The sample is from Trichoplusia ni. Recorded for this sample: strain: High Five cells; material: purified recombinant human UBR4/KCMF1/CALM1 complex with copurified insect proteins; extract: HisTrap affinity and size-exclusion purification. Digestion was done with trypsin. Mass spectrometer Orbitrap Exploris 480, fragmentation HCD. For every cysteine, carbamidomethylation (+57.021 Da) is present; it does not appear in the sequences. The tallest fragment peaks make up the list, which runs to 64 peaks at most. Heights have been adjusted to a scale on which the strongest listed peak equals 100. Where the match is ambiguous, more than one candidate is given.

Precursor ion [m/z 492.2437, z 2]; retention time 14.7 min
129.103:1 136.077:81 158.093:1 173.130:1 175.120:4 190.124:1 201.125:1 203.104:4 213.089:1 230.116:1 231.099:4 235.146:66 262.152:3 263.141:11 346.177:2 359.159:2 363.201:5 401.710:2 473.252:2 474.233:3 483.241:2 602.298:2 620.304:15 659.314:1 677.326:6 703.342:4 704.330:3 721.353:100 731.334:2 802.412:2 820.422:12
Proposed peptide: YVTEQTSR [secure, 99%]
Modified residues: none
Theoretical neutral mass: 982.4720 Da
Matched intensity: 97%
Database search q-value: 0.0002
Protein match: Zinc transporter 7 (LOC113492481, A0A7E5VBS0)
Position in protein: 324-331
What each peak is:
721.353,y6
136.077,immonium Y
235.146,a2
620.304,y5
820.422,y7
263.141,b2
363.201,y3
175.120,y1
703.342,y6-H2O
231.099,int(TE)
203.104,int(TE-CO)
474.233,y4-NH3
262.152,y2
704.330,b6-H2O
602.298,y5-H2O
401.710,y7-H2O++
346.177,b3-H2O
802.412,y7-H2O
483.241,p-H2O++
473.252,y4-H2O
359.159,int(TEQ)
158.093,y1-NH3
201.125,int(VT)
173.130,int(VT-CO)
213.089,int(TE-H2O)
230.116,int(QT)